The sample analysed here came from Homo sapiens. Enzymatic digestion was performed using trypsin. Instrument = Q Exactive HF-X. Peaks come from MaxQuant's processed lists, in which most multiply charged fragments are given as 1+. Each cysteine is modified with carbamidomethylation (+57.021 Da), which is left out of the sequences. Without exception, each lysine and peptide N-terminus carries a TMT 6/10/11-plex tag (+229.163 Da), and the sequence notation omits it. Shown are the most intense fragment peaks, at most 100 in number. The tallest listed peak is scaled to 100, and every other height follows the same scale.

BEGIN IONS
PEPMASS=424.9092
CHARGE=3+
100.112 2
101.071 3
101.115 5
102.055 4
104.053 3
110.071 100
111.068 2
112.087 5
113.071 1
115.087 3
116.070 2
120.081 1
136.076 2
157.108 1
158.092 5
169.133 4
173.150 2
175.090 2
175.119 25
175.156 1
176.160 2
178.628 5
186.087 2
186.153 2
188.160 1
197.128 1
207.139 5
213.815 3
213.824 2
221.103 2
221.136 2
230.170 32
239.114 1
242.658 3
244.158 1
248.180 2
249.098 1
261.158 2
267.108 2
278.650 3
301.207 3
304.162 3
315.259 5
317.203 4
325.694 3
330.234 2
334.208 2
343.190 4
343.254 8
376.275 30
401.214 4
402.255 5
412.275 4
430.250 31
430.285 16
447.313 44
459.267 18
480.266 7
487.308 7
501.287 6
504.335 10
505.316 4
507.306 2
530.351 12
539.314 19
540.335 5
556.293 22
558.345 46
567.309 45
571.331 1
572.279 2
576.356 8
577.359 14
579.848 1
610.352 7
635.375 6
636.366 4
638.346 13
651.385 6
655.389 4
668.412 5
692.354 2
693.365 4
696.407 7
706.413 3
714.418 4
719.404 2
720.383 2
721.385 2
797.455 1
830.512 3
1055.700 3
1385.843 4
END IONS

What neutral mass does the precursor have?
1271.706 Da = 3 × (m/z − 1.00728).

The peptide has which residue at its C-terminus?
Lysine, i.e. K.

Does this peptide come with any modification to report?
None.

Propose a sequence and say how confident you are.
AEHAMQK (confidence 0.98)

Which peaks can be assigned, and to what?
immonium Q = 101.071, immonium E = 102.055, immonium M = 104.053, immonium H = 110.071, intact tag = 230.170, y2-NH3^2 = 244.158, b1 = 301.207, y1 = 376.275, a2 = 402.255, b2 = 430.250, y2-NH3 = 487.308, y2 = 504.335, a3 = 539.314, b3 = 567.309, a4 = 610.352, y3 = 635.375, b4 = 638.346, y4 = 706.413

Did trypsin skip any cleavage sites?
No missed cleavages.

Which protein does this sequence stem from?
Utrophin (UTRN, P46939), residues 2103 to 2109.

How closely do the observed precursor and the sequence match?
By calculation the m/z is 424.9093, which means an error of -0.3 ppm.

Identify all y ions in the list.
y1, y2, y3 and y4.